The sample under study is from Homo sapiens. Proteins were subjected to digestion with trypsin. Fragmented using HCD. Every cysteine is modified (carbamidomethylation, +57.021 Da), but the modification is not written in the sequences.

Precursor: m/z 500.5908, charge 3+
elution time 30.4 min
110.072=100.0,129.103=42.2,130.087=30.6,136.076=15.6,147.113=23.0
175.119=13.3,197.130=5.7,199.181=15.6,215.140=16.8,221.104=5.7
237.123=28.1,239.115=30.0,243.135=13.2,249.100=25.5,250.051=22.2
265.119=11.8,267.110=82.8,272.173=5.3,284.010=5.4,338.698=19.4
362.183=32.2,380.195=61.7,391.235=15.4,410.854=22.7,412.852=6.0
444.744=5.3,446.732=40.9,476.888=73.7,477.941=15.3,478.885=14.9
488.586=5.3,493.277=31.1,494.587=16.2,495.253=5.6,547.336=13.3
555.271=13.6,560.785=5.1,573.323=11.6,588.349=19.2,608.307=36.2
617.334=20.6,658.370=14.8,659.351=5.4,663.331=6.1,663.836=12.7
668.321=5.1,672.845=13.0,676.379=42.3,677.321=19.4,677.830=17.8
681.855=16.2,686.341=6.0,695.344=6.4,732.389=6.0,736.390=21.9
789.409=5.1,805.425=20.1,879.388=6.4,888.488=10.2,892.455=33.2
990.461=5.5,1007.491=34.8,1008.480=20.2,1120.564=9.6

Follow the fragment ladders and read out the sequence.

The precursor sits at m/z 500.5908 with charge 3+, so the neutral mass is 1498.751 Da.

y series, read from the C-terminus, starting from water plus a proton (19.018):
y1 147.113: +128.095 = K
y3 391.235: +244.122 = perhaps F + P, or L/I + M (order unknown)
y4 547.336: +156.101 = R
y5 676.379: +129.043 = E
y6 805.425: +129.046 = E
y7 892.455: +87.030 = S
y8 1007.491: +115.036 = tentatively D
y9 1120.564: +113.073 = L/I
End of the y ladder to MH+: 379.19 = an unread stretch

b series, N-terminal end first, starting from the mass of a proton (1.007):
b2 267.110: +266.103 = perhaps E + H (order unknown)
b3 380.195: +113.085 = L/I
b4 493.277: +113.082 = L/I
b5 608.307: +115.030 = tentatively D
b6 695.344: +87.037 = S

That gives [266.103]LL[115.030]SEER[244.122]K; these steps do not settle the rest. Mass does not tell L from I, so L stands for either.

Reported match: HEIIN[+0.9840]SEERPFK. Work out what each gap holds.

266.103: HE, 266.102 by calculation
115.030: N[+0.9840], 115.027 by calculation
244.122: PF, 244.121 by calculation
Whole peptide: calculated 1498.742 Da, measured 1498.751.

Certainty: confident, 99%
Fragment annotation: immonium H (110.072), y1-H2O+ (129.103), y1-NH3+ (130.087), y1+ (147.113), EI-CO internal (215.140), a2+ (239.115), EI internal (243.135), b2-H2O+ (249.100), b2+ (267.110), y5++ (338.698), b3-H2O+ (362.183), b3+ (380.195), y3+ (391.235), y7++ (446.732), b4+ (493.277), parent-H2O+++ (494.587), y4+ (547.336), b9++ (555.271), y9++ (560.785), b5+ (608.307), y10++ (617.334), y5-H2O+ (658.370), y5-NH3+ (659.351), b11-H2O++ (668.321), y11-H2O++ (672.845), y5+ (676.379), b11++ (677.321), y11++ (681.855), b6+ (695.344), y6+ (805.425), y7+ (892.455), y8-NH3+ (990.461), y8+ (1007.491), y9+ (1120.564)